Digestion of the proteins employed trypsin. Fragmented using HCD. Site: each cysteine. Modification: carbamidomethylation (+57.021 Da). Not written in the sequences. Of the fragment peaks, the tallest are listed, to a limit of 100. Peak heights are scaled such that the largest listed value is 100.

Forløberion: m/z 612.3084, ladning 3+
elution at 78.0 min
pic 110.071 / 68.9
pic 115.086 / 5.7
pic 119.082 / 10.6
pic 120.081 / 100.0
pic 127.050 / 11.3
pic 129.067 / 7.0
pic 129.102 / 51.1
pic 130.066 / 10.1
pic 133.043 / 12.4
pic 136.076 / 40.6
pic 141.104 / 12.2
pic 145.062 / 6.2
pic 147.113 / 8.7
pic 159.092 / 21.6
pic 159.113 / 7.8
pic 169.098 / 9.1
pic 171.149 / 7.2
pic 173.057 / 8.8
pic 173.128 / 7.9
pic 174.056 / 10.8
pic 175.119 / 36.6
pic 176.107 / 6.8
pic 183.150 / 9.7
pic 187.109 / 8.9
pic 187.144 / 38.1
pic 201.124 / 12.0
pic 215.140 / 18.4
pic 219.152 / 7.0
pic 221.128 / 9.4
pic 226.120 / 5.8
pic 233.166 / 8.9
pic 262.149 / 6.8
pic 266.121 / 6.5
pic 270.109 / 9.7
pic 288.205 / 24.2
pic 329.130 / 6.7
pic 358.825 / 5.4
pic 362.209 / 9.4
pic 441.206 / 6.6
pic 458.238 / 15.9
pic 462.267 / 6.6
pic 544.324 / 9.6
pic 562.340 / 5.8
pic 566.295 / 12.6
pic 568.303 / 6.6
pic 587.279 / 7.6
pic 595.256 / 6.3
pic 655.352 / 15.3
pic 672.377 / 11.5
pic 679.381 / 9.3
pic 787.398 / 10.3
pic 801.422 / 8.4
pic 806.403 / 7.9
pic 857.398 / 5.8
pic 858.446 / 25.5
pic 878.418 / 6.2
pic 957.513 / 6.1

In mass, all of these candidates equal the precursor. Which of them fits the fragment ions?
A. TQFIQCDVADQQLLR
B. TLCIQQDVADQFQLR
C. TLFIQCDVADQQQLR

C, sequence TLFIQCDVADQQQLR. b and y ions that find a matching peak: 2 for A, 4 for B and 10 for C.

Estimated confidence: confident
Assigned peaks:
y1	175.119
y2	288.205
y4	544.324
y5	672.377
y6	787.398
y7	858.446
y8	957.513
b2	215.140
b3	362.209
b7	878.418
y5-NH3	655.352
a2	187.144
imm(F)	120.081
imm(C(cam))	133.043